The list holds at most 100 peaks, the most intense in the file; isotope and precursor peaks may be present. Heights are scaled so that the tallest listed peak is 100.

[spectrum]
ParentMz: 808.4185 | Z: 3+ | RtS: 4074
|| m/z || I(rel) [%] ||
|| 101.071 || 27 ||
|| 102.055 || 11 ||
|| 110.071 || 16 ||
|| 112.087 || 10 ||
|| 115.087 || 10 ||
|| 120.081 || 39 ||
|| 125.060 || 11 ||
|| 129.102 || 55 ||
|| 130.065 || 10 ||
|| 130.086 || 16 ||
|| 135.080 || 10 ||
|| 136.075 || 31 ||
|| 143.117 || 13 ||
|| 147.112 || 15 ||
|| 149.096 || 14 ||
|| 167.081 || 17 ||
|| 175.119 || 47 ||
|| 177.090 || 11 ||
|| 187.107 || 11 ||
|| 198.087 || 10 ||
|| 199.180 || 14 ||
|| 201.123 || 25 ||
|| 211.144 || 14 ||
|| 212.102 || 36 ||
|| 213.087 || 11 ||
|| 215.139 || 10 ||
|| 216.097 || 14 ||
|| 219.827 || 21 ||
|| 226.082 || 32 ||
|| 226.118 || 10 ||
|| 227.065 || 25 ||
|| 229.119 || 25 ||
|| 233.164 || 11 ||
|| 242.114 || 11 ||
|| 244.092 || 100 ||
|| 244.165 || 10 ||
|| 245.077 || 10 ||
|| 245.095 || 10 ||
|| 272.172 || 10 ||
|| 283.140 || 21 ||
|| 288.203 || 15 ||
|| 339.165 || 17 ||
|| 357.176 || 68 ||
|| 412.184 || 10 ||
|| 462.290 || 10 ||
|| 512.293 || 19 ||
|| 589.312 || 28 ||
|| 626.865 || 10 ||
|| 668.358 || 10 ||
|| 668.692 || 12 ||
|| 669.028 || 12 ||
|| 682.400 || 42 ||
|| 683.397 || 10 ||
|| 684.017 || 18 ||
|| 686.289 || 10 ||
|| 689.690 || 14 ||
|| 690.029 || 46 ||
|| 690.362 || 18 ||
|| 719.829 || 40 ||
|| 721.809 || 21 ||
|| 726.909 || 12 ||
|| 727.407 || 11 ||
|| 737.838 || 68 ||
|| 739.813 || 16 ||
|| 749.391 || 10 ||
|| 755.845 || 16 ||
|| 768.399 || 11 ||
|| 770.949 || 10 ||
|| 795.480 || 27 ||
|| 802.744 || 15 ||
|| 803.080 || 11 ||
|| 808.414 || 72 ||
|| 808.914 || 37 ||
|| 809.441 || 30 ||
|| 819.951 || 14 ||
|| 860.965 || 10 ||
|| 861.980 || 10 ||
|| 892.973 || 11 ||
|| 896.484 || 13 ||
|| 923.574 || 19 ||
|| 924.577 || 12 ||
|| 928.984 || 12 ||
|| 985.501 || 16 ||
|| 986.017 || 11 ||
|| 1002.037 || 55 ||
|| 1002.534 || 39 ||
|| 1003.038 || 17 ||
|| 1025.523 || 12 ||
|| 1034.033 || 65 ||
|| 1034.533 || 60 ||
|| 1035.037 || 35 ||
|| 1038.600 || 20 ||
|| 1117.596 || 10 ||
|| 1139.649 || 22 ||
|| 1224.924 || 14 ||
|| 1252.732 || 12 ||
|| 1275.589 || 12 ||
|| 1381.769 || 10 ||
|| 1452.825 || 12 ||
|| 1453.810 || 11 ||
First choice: QDLPNAM[+15.9949]NAAEITDKLGLHSLR (confidence 0.99)
Mods: oxidation on M7; Elemental formula: C102H171N31O35S; Monoisotopic mass: 2422.2275 Da; Error: +2.6 ppm; Share of listed intensity explained: 51%; Bond coverage: 15 of 21; Observed mass: 2422.234 Da
Labelled peaks: 101.071 a1, 102.055 E immonium, 110.071 H immonium, 112.087 R-NH3 immonium, 175.119 y1, 216.097 a2, 226.082 b2-H2O, 227.065 b2-NH3, 244.092 b2, 245.095 b2 iso1, 283.140 internal PNA, 288.203 y2, 339.165 b3-H2O, 357.176 b3, 462.290 y8++, 512.293 y4, 626.865 y11++, 682.400 y6, 689.690 y19+++, 726.909 y13++, 727.407 y13++ iso1, 795.480 y7, 802.744 prec-NH3+++, 803.080 prec-NH3+++ iso1, 808.414 prec+++, 860.965 y16-CH4SO++, 892.973 y16++, 923.574 y8, 924.577 y8 iso1, 985.501 y18++, 1002.037 y19-CH4SO++, 1002.534 y19-CH4SO++ iso1, 1003.038 y19-CH4SO++ iso2, 1025.523 y19-NH3++, 1034.033 y19++, 1034.533 y19++ iso1, 1035.037 y19++ iso2, 1038.600 y9, 1139.649 y10, 1252.732 y11, 1381.769 y12, 1452.825 y13

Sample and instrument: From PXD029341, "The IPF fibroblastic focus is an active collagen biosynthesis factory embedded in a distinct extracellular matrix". The sample was prepared from Homo sapiens. Conditions of this sample: material: lung tissue, laser capture microdissected; clinical group: non-fibrotic control. The digestion used trypsin. Instrument: Q Exactive HF (fragmentation by HCD).